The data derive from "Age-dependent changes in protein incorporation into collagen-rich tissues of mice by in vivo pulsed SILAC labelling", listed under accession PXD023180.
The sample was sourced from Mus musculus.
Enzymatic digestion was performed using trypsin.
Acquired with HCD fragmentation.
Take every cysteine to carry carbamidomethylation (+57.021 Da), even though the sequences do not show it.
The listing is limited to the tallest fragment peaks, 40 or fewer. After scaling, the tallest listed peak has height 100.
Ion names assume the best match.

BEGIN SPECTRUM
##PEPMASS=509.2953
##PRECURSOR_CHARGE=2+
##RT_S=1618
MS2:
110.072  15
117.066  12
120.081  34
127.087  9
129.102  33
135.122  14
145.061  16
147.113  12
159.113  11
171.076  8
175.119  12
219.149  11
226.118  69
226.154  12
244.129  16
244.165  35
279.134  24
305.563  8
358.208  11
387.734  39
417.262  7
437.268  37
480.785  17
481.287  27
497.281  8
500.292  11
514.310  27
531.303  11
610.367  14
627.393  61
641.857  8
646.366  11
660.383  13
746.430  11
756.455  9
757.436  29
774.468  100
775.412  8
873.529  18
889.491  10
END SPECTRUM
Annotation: 117.066 = a2, 120.081 = imm F, 129.102 = y1-18, 145.061 = b2, 147.113 = y1, 226.118 = b3-18, 226.154 = y2-18, 244.129 = b3, 244.165 = y2, 358.208 = y3, 387.734 = y6^2+, 417.262 = int. FLR, 437.268 = y7^2+, 480.785 = y8^2+, 481.287 = int. LRNP, 497.281 = y4-17, 500.292 = precursor-18^2+, 514.310 = y4, 531.303 = int. FLRN, 610.367 = y5-17, 627.393 = y5, 660.383 = b6, 757.436 = y6-17, 774.468 = y6, 873.529 = y7
Sequence: GSVFLRNPK
Estimated probability: 99%
Other possibilities: none
Formula: C46H76N14O12
Monoisotopic mass: 1016.5767 Da
Error: -0.7 ppm